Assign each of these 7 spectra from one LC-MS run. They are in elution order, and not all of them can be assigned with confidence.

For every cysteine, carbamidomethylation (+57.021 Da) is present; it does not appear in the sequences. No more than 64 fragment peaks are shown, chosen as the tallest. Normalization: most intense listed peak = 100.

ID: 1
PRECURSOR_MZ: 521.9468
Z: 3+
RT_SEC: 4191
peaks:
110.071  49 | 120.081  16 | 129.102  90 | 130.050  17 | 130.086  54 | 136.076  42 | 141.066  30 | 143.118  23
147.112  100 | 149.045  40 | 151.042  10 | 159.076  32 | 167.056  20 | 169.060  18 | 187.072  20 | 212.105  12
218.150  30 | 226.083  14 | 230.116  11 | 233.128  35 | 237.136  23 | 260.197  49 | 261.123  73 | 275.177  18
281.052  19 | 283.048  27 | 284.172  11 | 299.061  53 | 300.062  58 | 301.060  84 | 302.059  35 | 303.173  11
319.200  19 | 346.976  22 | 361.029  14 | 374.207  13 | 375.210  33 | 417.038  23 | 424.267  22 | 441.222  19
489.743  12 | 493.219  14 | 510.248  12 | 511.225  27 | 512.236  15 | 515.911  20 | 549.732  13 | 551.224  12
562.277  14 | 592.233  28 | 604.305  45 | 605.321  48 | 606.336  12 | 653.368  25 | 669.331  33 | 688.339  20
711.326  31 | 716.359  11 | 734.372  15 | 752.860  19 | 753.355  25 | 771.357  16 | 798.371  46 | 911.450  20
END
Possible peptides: {"[+42.0106]-RQNLDEILQQHK": "moderate, 70%", "anything else": "very weak, 30%"}
Identified fragments: 147.112 is y1, 284.172 is y2, 653.368 is y5, 375.210 is y9+++, 441.222 is b3, 669.331 is b5, 798.371 is b6, 911.450 is b7, 129.102 is y1-H2O, 130.086 is y1-NH3, 212.105 is b3-H2O++, 110.071 is imm H

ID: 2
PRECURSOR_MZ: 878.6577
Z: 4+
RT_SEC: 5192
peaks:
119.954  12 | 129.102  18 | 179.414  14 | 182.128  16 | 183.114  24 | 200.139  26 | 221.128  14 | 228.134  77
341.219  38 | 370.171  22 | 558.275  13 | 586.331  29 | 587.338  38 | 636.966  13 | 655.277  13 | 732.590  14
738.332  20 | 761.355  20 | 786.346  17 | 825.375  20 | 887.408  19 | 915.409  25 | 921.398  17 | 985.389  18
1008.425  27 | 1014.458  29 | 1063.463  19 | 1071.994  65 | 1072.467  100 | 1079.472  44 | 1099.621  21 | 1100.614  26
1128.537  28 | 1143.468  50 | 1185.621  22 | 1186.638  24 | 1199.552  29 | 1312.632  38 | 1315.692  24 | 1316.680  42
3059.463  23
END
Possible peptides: {"TFQGHTNEVNAIKW[+31.9898]DPTGNLLASCSDDM[+15.9949]TLK": "weak, 40%", "anything else": "weak, 60%"}
Identified fragments: 738.332 is y6, 825.375 is y7, 985.389 is y8, 1143.468 is y10, 786.346 is b7, 915.409 is b8, 1014.458 is b9, 1199.552 is b11, 1312.632 is b12, 887.408 is b15++, 1071.994 is b19++, 1128.537 is b20++, 129.102 is y1-H2O, 921.398 is y8-CH4SO, 1008.425 is y9-CH4SO, 1079.472 is y10-CH4SO, 655.277 is b6-NH3, 1063.463 is b19-NH3++, 221.128 is a2, 341.219 is NLL internal, 370.171 is PTGN internal

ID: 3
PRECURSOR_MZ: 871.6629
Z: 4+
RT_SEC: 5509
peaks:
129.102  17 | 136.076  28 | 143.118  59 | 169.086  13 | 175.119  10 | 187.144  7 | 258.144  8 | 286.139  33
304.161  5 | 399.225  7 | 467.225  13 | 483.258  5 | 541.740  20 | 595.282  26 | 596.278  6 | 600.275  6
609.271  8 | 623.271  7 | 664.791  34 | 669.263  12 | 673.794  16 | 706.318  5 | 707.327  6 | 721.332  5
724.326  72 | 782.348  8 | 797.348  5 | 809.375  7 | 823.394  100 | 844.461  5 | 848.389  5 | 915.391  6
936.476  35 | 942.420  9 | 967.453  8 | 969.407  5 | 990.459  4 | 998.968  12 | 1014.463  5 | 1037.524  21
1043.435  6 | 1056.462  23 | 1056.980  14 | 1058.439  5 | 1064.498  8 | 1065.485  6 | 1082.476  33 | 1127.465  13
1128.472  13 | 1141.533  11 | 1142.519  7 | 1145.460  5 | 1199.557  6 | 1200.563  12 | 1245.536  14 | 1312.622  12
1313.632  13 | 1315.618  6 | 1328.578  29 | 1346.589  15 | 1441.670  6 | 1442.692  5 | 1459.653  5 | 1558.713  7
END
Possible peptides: {"TFQGHTNEVNAIKWDPSGM[+15.9949]LLASCSDDMTLK as its M+1 isotope": "moderate, 80%", "TFQGHTNEVNAIKW[+15.9949]DPSGMLLASCSDDMTLK as its M+1 isotope": "very weak, 5%"}
Identified fragments (first sequence): 304.161 is y5++, 809.375 is y7, 969.407 is y8, 1127.465 is y10, 724.326 is y19+++, 1142.519 is y20++, 286.139 is b5++, 915.391 is b8, 1014.463 is b9, 1199.557 is b11, 600.275 is b11++, 1312.622 is b12, 1065.485 is b19++, 129.102 is y1-H2O, 1056.980 is b19-NH3++, 1128.472 is y10 iso1, 1200.563 is b11 iso1, 1313.632 is b12 iso1

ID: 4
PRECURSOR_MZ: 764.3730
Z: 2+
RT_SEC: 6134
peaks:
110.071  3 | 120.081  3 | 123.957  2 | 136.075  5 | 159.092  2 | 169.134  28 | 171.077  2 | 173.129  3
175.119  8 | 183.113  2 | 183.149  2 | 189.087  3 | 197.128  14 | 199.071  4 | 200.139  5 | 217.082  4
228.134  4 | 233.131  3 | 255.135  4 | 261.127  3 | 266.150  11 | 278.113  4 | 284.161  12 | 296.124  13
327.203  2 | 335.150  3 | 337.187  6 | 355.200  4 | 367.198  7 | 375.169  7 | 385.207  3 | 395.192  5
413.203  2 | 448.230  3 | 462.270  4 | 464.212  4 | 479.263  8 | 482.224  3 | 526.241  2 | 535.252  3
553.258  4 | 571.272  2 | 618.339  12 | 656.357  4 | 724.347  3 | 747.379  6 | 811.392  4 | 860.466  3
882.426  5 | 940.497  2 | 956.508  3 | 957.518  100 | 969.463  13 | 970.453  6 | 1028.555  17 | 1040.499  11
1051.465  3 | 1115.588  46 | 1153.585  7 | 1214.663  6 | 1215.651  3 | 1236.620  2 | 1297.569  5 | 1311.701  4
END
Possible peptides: {"NLM[+15.9949]LASASFDSTVR": "weak, 45%", "NIM[+15.9949]LASASFDSTVR": "weak, 45%"}
Identified fragments (first sequence): 175.119 is y1, 462.270 is y4, 811.392 is y7, 882.426 is y8, 969.463 is y9, 1040.499 is y10, 1153.585 is y11, 228.134 is b2, 375.169 is b3, 1236.620 is y12-CH4SO, 200.139 is a2, 120.081 is imm F

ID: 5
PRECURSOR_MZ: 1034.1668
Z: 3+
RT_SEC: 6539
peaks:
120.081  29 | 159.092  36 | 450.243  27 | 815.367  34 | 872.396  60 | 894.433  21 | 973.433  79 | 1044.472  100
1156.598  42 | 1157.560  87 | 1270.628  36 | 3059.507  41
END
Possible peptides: {"VPSNKDVTSLDWNSEGTLLATGSYDGFAR": "strong, 90%"}
Modifications: none
Backbone bonds with an ion: 8 of 28
Identified fragments: 450.243 is y4, 815.367 is y7, 872.396 is y8, 973.433 is y9, 1044.472 is y10, 1157.560 is y11, 1270.628 is y12, 1156.598 is b11, 120.081 is imm F, 159.092 is imm W

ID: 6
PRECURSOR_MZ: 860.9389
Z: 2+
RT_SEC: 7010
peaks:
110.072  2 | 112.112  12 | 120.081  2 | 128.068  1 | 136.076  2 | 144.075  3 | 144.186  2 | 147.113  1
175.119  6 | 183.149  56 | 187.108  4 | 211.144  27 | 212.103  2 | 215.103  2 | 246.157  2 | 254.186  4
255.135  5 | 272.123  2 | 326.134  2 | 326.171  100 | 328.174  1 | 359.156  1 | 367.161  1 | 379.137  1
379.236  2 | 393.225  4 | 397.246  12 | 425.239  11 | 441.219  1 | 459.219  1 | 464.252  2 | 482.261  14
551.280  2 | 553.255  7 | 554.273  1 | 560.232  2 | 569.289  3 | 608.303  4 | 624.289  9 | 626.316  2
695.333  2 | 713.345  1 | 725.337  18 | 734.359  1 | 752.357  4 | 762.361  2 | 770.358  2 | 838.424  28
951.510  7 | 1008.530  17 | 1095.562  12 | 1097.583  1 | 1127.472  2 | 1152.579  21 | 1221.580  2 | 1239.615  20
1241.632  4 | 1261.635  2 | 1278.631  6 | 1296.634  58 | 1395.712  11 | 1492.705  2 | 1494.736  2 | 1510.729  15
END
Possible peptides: {"[+26.0157]-ALDVGSGSGILTACFAR": "moderate, 80%", "anything else": "very weak, 20%"}
Identified fragments: 175.119 is y1, 246.157 is y2, 393.225 is y3, 553.255 is y4, 624.289 is y5, 725.337 is y6, 838.424 is y7, 951.510 is y8, 1008.530 is y9, 1095.562 is y10, 1152.579 is y11, 1239.615 is y12, 1296.634 is y13, 1395.712 is y14, 1510.729 is y15, 211.144 is b2, 326.171 is b3, 425.239 is b4, 482.261 is b5, 569.289 is b6, 626.316 is b7, 713.345 is b8, 1097.583 is b12, 1278.631 is y13-H2O, 464.252 is b5-H2O, 551.280 is b6-H2O, 608.303 is b7-H2O, 695.333 is b8-H2O, 752.357 is b9-H2O, 183.149 is a2, 397.246 is a4, 187.108 is DV-CO internal, 215.103 is DV internal, 272.123 is DVG internal, 359.156 is DVGS internal, 120.081 is imm F

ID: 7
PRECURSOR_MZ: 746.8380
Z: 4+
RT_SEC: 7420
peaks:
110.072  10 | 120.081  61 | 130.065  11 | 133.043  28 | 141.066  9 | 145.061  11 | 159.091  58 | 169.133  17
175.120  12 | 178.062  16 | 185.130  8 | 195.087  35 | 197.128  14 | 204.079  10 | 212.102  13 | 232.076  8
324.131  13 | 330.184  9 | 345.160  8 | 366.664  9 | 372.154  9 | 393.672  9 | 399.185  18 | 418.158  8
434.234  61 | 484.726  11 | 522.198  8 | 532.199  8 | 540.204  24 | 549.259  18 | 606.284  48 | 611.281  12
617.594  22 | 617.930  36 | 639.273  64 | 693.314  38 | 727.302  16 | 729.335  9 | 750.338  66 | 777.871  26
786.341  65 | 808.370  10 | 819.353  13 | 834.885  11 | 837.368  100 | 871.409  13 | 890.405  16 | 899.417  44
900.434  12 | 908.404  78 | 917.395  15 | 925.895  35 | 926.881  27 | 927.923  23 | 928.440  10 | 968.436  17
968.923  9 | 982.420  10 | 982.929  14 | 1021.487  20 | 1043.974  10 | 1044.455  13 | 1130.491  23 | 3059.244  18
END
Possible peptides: {"GHESEVFICAWNPVSDLLASGSGDSTAR with a sodium ion in place of a proton (+21.982 Da); the site is not settled": "strong, 90%"}
Identified fragments: 175.120 is y1, 434.234 is y4, 549.259 is y5, 606.284 is y6, 693.314 is y7, 750.338 is y8, 837.368 is y9, 908.404 is y10, 1021.487 is y11, 729.335 is y15++, 777.871 is y16++, 834.885 is y17++, 927.923 is y18++, 195.087 is b2, 324.131 is b3, 540.204 is b5, 639.273 is b6, 786.341 is b7, 393.672 is b7++, 899.417 is b8, 1130.491 is b10, 925.895 is b16++, 982.420 is b17++, 366.664 is y8-H2O++, 819.353 is y9-H2O, 890.405 is y10-H2O, 522.198 is b5-H2O, 611.281 is a6, 145.061 is SG internal, 169.133 is PV-CO internal, 185.130 is LA internal, 197.128 is PV internal, 204.079 is CA-CO internal, 212.102 is NP internal, 232.076 is CA internal, 345.160 is ICA internal, 532.199 is CAWN internal, 110.072 is imm H, 120.081 is imm F, 133.043 is imm C(cam), 159.091 is imm W, 982.929 is b17++ iso1

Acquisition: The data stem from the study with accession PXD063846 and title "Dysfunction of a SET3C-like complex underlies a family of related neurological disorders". Biological source: Mus musculus. Peptides were generated by digestion with trypsin. Method used for fragmentation: HCD.